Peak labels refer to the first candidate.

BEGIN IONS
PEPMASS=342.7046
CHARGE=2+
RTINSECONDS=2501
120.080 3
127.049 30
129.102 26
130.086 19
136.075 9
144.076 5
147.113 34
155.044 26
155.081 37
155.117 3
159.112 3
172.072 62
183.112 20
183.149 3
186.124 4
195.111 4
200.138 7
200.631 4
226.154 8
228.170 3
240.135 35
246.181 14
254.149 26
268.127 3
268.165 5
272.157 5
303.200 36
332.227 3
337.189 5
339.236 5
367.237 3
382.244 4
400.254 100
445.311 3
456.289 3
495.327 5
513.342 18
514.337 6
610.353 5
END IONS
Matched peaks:
y1 +K	147.113
y2 +V	246.181
y3 +G	303.200
y4 +P	400.254
y4(2+)	200.631
y5 +L	513.342
b2 +GN	172.072
y1-18	129.102
y1-17	130.086
y2-18	228.170
y4-18	382.244
y6-17	610.353
b2-17	155.044
b3-17	268.127
a2	144.076
int. PG	155.081
int. PGV	254.149
int. LPG	268.165
int. LPGV	367.237
Call: GNLPGVK
How sure: 0.98
Modifications: none
Formula: C30H53N9O9
Error: -2.9 ppm
Explained intensity: 72%
Bonds covered: 5 of 6
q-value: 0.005
From protein: Prolyl 4-hydroxylase subunit alpha-1 (P4ha1, P54001)
Protein positions: 151-157
Precursor neutral mass: 683.395 Da

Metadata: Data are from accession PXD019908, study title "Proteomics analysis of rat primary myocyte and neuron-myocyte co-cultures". The sample was sourced from Rattus norvegicus. Cell lysates run briefly into SDS-PAGE, in-gel reduction, alkylation and trypsin digestion; nanoLC on 50 cm C18 column with 2 h gradient, Q Exactive label-free DDA. The digest was prepared with trypsin. The instrument in this experiment was Q Exactive.